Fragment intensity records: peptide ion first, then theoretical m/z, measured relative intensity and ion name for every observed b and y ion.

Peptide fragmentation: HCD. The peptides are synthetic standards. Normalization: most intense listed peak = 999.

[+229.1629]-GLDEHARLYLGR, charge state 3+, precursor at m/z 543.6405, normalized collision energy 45
(515.303,999) (b3); (175.119,914) (y1); (644.345,525) (b4); (621.372,288) (y5); (508.288,237) (y4); (287.192,169) (b1);
(391.206,169) (b5 2+); (504.775,169) (b7 2+); (232.140,152) (y2); (557.809,152) (y9 2+); (400.276,135) (b2); (345.224,102) (y3);
(493.288,102) (y8 2+); (561.317,68) (b8 2+); (852.441,68) (b6); (424.759,51) (y7 2+); (781.404,34) (b5)

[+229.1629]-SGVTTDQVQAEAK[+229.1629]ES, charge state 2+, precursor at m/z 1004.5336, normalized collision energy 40
(790.414,999) (b6); (473.292,599) (b3); (374.224,569) (b2); (918.473,500) (b7); (663.387,460) (y4); (574.340,360) (b4);
(317.202,330) (b1); (592.350,330) (y3); (863.467,300) (y6); (1017.541,240) (b8); (792.430,210) (y5); (991.526,210) (y7);
(1145.600,170) (b9); (675.387,160) (b5); (1090.594,110) (y8); (1216.637,90) (b10); (1345.680,90) (b11); (1218.653,80) (y9);
(887.491,70) (b13 2+); (1416.717,50) (b12); (1434.727,50) (y11); (952.012,40) (b14 2+); (1333.680,40) (y10)

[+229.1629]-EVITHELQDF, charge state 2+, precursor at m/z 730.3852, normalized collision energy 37
(672.413,999) (b4); (469.761,699) (b6 2+); (405.240,430) (b5 2+); (571.365,420) (b3); (458.281,250) (b2); (809.472,160) (b5);
(359.213,140) (b1); (938.514,130) (b6); (526.303,120) (b7 2+); (166.086,80) (y1); (647.846,60) (b9 2+); (590.332,40) (b8 2+);
(1051.599,30) (b7); (281.113,20) (y2); (409.172,20) (y3)

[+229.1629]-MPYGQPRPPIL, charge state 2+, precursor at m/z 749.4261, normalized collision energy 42
(439.292,999) (y4); (361.211,819) (b1); (1137.641,460) (y10); (806.407,240) (b5); (342.239,210) (y3); (692.445,170) (y6);
(621.327,110) (b3); (678.348,110) (b4); (877.525,90) (y8); (1040.589,80) (y9); (458.263,60) (b2); (245.186,50) (y2);
(530.284,50) (b7 2+); (132.102,20) (y1); (820.504,20) (y7); (1156.614,10) (b8)